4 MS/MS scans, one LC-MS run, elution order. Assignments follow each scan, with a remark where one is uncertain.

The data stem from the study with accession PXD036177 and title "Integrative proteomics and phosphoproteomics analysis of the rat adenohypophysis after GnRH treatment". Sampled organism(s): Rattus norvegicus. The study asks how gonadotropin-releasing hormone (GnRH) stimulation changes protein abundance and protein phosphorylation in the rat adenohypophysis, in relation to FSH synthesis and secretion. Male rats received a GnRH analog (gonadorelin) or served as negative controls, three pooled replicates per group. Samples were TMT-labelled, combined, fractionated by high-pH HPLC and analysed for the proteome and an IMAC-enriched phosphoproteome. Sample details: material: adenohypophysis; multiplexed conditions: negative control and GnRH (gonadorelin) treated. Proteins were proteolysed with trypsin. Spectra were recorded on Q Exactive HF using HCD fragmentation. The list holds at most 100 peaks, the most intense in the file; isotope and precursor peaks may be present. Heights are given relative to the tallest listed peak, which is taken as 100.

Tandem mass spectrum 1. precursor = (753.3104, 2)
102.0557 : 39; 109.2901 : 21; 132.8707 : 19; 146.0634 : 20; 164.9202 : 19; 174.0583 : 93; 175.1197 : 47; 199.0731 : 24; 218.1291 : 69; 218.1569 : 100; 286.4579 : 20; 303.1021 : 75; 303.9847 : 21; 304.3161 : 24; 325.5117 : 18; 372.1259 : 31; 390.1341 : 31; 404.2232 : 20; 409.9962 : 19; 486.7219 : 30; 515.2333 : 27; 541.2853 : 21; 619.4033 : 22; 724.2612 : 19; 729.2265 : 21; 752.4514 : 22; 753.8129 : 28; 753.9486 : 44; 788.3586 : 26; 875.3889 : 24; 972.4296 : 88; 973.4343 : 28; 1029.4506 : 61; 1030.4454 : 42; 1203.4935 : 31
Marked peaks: 175.1197 y1; 404.2232 y4; 541.2853 y5; 788.3586 y7; 875.3889 y8; 972.4296 y9; 486.7219 y9 2+; 1029.4506 y10; 515.2333 y10 2+; 174.0583 b1; 303.1021 b2; 390.1341 b3; 372.1259 b3-H2O; 146.0634 a1; 102.0557 E immonium; 973.4343 y9 13C; 1030.4454 y10 13C
Best match: [Acetyl]-MESSGPSSC[Carbamidomethyl]HSAAR
Reliability: high
Mods: acetylation on the N-terminus and carbamidomethylation on C9
Monoisotopic mass: 1504.6035 Da
Measured neutral mass: 1504.606 Da
Stretches of unproven order: S8-C9, S11-A13

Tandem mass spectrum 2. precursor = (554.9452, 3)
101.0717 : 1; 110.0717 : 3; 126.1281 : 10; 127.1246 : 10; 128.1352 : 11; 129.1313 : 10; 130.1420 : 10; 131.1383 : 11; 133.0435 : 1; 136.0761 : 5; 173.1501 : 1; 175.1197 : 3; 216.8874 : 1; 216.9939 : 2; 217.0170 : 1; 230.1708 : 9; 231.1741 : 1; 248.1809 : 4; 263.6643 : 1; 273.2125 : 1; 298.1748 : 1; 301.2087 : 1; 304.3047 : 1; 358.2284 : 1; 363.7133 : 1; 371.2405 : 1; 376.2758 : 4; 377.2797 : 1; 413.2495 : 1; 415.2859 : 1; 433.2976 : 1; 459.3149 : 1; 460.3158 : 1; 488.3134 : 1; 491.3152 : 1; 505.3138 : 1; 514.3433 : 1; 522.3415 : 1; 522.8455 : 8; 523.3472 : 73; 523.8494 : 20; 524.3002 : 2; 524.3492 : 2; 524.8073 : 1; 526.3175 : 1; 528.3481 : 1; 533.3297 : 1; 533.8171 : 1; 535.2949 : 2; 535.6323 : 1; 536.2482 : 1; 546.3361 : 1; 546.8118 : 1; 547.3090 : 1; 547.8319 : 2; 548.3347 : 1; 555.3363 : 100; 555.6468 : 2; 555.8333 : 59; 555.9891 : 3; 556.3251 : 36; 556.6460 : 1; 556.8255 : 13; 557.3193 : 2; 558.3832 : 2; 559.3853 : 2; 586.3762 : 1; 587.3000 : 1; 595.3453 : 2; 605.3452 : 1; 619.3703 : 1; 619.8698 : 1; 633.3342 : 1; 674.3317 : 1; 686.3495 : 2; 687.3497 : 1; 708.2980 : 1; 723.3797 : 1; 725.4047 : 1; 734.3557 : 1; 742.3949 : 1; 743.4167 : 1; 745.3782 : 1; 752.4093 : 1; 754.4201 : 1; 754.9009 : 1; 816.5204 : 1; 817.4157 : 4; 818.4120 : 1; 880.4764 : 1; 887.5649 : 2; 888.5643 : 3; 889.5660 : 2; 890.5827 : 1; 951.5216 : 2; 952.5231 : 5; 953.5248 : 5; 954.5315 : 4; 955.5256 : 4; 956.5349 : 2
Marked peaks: none
Best match: unidentified
Measured neutral mass: 1661.814 Da

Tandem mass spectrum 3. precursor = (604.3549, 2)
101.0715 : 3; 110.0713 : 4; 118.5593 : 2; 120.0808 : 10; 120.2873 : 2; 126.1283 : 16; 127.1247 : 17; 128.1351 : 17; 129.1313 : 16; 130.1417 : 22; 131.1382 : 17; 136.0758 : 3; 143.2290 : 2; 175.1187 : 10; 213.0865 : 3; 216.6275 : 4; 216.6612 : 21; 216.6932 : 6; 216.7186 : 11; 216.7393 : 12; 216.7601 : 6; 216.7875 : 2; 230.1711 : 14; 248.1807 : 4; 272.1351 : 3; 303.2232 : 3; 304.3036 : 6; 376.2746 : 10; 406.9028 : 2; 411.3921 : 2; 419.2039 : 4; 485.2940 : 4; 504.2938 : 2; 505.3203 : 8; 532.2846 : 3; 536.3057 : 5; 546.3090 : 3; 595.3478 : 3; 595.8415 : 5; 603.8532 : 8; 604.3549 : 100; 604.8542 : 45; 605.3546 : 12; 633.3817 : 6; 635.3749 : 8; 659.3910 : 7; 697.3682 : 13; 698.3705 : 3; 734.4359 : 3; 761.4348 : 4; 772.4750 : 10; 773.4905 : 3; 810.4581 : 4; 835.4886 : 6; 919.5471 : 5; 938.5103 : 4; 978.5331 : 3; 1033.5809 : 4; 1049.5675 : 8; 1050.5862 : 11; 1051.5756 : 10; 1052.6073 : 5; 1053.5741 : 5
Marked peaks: 175.1187 y1; 546.3090 b3; 659.3910 b4; 772.4750 b5; 919.5471 b6; 1033.5809 b7; 272.1351 y2-NH3; 419.2039 y3-NH3; 532.2846 y4-NH3; 303.2232 a1; 595.3478 precursor-H2O 2+; 595.8415 precursor-NH3 2+; 604.3549 precursor 2+; 101.0715 Q immonium; 120.0808 F immonium; 230.1711 intact tag; 126.1283 reporter; 127.1247 reporter; 128.1351 reporter; 129.1313 reporter; 130.1417 reporter; 131.1382 reporter; 604.8542 precursor 2+ 13C; 605.3546 precursor 2+ 13C2
Best match: [TMT6plex]-TQSILFNR
Reliability: medium
Measured neutral mass: 1206.695 Da
Another precursor seems to contribute: [TMT6plex]-SPAPDIQLQQEK[TMT6plex], 3+, precursor 604.68. Ions: 376.2746 y1; 485.2940 b3; 505.3203 y2; 697.3682 b5; 761.4348 y4; 810.4581 b6; 938.5103 b7

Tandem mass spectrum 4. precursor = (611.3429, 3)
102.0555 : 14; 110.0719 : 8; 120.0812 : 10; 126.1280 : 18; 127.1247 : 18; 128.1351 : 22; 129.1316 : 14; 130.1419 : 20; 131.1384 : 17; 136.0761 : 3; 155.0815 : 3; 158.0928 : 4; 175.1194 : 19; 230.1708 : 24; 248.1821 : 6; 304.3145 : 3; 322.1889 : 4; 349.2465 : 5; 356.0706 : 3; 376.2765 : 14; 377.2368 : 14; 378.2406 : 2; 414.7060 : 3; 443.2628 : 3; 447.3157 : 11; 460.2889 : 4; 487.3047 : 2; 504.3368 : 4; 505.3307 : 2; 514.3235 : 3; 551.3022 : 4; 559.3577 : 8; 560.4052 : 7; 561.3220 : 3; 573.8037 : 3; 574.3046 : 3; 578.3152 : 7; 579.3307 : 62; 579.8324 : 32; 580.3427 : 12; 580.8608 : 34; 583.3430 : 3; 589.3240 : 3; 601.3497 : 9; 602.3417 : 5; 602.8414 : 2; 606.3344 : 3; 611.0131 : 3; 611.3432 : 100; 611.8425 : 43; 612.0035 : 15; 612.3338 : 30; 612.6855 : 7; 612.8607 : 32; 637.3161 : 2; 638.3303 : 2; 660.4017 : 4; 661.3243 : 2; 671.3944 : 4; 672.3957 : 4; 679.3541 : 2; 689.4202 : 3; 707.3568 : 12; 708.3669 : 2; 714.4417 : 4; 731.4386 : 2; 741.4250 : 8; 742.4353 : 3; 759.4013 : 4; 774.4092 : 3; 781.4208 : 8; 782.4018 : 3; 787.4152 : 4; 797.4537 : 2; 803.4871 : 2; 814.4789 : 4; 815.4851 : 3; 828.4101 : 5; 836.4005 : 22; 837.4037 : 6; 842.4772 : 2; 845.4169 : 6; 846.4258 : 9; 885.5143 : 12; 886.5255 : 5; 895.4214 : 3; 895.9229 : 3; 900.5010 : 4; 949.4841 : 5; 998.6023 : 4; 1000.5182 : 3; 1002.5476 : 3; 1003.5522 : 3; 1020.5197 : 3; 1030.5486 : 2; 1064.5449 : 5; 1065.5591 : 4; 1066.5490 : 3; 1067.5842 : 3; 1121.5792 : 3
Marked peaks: none
Best match: unassigned
Measured neutral mass: 1831.007 Da